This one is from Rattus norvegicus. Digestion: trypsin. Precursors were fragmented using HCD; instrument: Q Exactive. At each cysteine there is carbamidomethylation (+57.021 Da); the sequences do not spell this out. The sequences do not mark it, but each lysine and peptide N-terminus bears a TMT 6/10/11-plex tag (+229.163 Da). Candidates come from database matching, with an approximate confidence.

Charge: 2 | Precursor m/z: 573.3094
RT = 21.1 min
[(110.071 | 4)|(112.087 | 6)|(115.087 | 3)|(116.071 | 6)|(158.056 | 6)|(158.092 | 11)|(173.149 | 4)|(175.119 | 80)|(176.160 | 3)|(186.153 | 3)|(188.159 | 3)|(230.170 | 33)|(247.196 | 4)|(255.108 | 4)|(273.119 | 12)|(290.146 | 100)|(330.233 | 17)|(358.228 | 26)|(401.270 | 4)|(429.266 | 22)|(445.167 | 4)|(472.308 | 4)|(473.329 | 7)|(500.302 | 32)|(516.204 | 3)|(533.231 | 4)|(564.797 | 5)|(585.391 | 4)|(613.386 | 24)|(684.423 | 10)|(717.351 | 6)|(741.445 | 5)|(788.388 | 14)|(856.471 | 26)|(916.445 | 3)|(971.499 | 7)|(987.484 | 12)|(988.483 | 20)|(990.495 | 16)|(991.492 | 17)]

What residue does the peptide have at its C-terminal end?
R, that is, arginine.

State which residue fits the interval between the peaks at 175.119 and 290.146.
Observed 115.027, residue mass 115.027, matched to aspartate (D).

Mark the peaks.
175.119 -> y1, 290.146 -> y2, 533.231 -> y5, 717.351 -> y7, 788.388 -> y8, 358.228 -> b1, 429.266 -> b2, 500.302 -> b3, 613.386 -> b4, 684.423 -> b5, 741.445 -> b6, 856.471 -> b7, 971.499 -> b8, 158.092 -> y1-NH3, 273.119 -> y2-NH3, 445.167 -> y4-NH3, 516.204 -> y5-NH3, 330.233 -> a1, 401.270 -> a2, 472.308 -> a3, 585.391 -> a4, 564.797 -> precursor-NH3++, 112.087 -> imm. R-NH3, 230.170 -> whole tag

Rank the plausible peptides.
QAALAGDDR - 99%

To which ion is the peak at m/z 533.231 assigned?
m/z 533.231 represents y5, namely the last 5 residues (AGDDR), charge 1+.

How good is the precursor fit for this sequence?
m/z calculated: 573.3092. Resulting error: +0.3 ppm.

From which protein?
Golgi membrane protein 1 (Golm1, A0ABK0M4C4), residues 512 to 520 (not unique: other genes encoding it, 1).